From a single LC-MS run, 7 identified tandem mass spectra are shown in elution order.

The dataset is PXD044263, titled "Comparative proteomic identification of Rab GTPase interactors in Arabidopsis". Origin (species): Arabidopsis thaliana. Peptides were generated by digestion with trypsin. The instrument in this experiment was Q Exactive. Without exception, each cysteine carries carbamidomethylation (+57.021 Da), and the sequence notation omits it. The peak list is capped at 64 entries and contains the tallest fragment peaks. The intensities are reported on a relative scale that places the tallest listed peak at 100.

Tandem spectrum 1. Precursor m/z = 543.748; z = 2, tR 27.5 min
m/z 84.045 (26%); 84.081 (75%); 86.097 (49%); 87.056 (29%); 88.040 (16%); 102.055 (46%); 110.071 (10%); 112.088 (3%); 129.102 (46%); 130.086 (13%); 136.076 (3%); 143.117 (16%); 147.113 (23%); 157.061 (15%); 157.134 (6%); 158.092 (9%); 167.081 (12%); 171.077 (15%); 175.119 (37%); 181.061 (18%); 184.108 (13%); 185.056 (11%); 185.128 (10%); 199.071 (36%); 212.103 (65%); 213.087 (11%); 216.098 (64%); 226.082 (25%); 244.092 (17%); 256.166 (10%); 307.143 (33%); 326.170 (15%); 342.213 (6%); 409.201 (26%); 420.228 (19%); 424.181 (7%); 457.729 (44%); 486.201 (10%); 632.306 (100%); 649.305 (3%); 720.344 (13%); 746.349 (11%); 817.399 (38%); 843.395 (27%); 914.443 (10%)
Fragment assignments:
  632.306 y_5
  84.081 imm K-NH3
  216.098 a_2
  86.097 imm L/I
  102.055 imm E
  129.102 y_1-H2O
  307.143 y_2
  87.056 a_1
  843.395 y_7
  84.045 imm E-H2O
  226.082 b_2-H2O
  147.113 y_1
  420.228 y_3
  244.092 b_2
  88.040 imm D
  326.170 int PDL
  130.086 y_1-NH3
  746.349 y_6
  486.201 int PDLC
  424.181 int PNPD
First choice: NEPNPDLCK
Assignment confidence: 99%
Elemental formula: C44H71N13O17S
Order not shown by the fragments: N1-E2, P5-D6

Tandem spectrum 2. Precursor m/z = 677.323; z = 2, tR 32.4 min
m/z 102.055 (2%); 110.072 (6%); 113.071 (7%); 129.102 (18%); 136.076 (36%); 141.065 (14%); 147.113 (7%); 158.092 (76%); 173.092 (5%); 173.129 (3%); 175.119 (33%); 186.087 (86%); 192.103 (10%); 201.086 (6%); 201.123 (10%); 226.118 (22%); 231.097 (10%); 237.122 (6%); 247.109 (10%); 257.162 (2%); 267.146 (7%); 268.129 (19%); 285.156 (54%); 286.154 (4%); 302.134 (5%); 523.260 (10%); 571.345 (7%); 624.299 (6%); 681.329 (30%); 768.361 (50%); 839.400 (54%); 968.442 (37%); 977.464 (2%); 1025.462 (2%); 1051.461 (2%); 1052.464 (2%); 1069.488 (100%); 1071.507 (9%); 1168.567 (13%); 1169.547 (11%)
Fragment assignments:
  1069.488 y_11
  186.087 b_2
  158.092 a_2
  839.400 y_9
  285.156 b_3
  768.361 y_8
  968.442 y_10
  136.076 imm Y
  175.119 y_1
  681.329 y_7
  268.129 b_3-NH3
  1168.567 y_12
  201.123 int VT
  231.097 int TE
  523.260 y_5
  267.146 b_3-H2O
  201.086 int EA
  302.134 int TEA
  173.092 int EA-CO
  173.129 int VT-CO
  1052.464 y_11-NH3
  257.162 a_3
  102.055 imm E
First choice: NAVTEASGTGGYAR
Assignment confidence: 99%
Elemental formula: C55H88N18O22
Order not shown by the fragments: N1-A2, G8-T9, G10-A13

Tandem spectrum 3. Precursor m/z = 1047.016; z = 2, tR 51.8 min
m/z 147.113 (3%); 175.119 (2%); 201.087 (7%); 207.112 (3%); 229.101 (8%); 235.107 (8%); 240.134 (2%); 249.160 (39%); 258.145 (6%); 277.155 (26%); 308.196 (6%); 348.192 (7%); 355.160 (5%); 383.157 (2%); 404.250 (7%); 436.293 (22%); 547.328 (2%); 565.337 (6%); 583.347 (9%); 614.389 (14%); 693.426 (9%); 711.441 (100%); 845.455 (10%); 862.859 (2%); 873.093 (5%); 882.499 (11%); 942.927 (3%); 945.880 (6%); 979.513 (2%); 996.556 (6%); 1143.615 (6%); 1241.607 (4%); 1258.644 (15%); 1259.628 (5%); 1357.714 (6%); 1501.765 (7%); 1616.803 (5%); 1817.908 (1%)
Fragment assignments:
  711.441 y_6
  249.160 a_2
  277.155 b_2
  436.293 int PPLK
  1258.644 y_11
  614.389 y_5
  882.499 y_8
  693.426 y_6-H2O
  235.107 int YA
  1501.765 y_14
  348.192 b_3
  201.087 int AE
  404.250 y_3
  996.556 y_9
  308.196 int PPL
  1143.615 y_10
  258.145 y_2-H2O
  565.337 int PPLKE
  1357.714 y_12
  1616.803 y_15
  1241.607 y_11-NH3
  207.112 int YA-CO
  147.113 y_1
First choice: LYAEDGSVDFNGNPPLKEK
Assignment confidence: 99%
Elemental formula: C93H141N23O32
Order not shown by the fragments: L1-Y2, G6-S7, G12-N13, P15-L16, K17-E18

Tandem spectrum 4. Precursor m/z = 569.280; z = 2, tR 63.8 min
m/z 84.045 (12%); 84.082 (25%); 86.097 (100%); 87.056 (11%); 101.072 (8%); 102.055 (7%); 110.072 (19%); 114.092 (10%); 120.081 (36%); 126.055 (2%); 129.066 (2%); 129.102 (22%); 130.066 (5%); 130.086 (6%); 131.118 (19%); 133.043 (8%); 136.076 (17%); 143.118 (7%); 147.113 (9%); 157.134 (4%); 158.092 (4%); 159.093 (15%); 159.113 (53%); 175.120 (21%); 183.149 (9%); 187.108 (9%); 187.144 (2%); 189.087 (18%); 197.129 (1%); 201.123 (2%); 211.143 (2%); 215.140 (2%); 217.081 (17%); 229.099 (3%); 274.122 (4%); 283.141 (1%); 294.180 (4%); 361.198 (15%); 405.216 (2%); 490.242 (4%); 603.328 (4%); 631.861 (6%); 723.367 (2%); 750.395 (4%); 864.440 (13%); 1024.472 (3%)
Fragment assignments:
  86.097 imm L/I
  120.081 imm F
  175.120 y_1
  361.198 y_2
  159.093 imm W
  864.440 y_6
  84.045 imm E-H2O
  87.056 imm N
  133.043 imm C(cam)
  102.055 imm E
  750.395 y_5
  603.328 y_4
  158.092 y_1-NH3
  490.242 y_3
  274.122 b_2
  1024.472 y_7
First choice: LCNFIEWR
Assignment confidence: 99%
Elemental formula: C52H76N14O13S
Order not shown by the fragments: none

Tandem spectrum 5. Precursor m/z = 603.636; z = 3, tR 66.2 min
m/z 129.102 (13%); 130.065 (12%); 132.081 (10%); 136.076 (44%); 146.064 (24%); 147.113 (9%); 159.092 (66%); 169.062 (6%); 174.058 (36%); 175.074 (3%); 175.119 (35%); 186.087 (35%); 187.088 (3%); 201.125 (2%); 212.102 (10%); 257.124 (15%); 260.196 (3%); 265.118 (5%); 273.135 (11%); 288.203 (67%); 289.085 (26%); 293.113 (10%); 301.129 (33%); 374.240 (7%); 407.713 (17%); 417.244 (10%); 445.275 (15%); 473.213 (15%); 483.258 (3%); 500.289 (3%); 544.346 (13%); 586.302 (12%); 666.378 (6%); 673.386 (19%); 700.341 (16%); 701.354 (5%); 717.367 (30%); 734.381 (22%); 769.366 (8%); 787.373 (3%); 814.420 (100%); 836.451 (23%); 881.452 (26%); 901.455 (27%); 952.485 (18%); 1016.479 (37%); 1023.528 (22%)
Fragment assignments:
  159.092 imm W
  136.076 imm Y
  301.129 b_2
  836.451 y_7
  673.386 y_6
  700.341 b_6
  445.275 y_4
  473.213 b_4
  544.346 y_5
  129.102 y_1-H2O
  586.302 b_5
  273.135 a_2
  147.113 y_1
  769.366 b_7-H2O
  374.240 y_3
  260.196 y_2
  787.373 b_7
First choice: HYTALNSWYEVANLK
Assignment confidence: 99%
Elemental formula: C84H121N21O24
Order not shown by the fragments: H1-Y2, T3-A4

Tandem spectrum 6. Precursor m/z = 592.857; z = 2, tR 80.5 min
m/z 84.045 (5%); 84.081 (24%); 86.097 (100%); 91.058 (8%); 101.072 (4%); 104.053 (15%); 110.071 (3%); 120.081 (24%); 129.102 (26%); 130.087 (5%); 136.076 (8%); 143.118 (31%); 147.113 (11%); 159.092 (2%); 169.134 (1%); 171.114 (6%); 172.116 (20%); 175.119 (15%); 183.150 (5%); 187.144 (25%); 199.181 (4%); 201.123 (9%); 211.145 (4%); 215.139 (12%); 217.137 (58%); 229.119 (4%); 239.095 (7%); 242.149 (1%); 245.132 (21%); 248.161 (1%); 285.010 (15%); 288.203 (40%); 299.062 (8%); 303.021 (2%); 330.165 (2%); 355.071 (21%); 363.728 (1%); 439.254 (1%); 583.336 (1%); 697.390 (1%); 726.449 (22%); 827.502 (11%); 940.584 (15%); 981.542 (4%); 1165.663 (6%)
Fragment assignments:
  86.097 imm L/I
  217.137 a_2
  288.203 y_2
  187.144 int IT-CO
  726.449 y_6
  245.132 b_2
  175.119 y_1
  940.584 y_8
  104.053 imm M
  215.139 int IT
  827.502 y_7
  201.123 int LD-CO
  183.150 int PL-CO
  211.145 int PL
  229.119 int LD
  363.728 y_6 2+
  439.254 int PLLD
First choice: MIITPLLDIR
Assignment confidence: 99%
Elemental formula: C54H97N13O14S
Order not shown by the fragments: M1-I2, P5-D8

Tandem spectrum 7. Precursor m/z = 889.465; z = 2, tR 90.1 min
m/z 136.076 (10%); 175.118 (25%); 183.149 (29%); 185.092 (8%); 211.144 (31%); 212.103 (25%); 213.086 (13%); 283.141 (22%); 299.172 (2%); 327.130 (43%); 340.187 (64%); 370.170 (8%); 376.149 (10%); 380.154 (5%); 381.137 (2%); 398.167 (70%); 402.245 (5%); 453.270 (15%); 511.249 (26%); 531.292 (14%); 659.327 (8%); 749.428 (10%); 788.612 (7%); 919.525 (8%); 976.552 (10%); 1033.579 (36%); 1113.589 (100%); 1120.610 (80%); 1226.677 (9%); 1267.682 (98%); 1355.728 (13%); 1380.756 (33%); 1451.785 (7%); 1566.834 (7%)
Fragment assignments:
  1267.682 y_13
  1120.610 y_12
  398.167 b_4
  327.130 b_3
  1033.579 y_11
  1380.756 y_14
  511.249 b_5
  175.118 y_1
  212.103 int PN
  283.141 int PNA
  213.086 b_2
  976.552 y_10
  749.428 y_7
  919.525 y_9
  185.092 a_2
  370.170 a_4
  1451.785 y_15
  402.245 y_4
  380.154 b_4-H2O
  299.172 int NAL
  381.137 b_4-NH3
First choice: DPNALFSGGGISFLAGVR
Assignment confidence: 99%
Elemental formula: C80H124N22O24
Order not shown by the fragments: D1-P2, G10-I11, S12-L14, A15-V17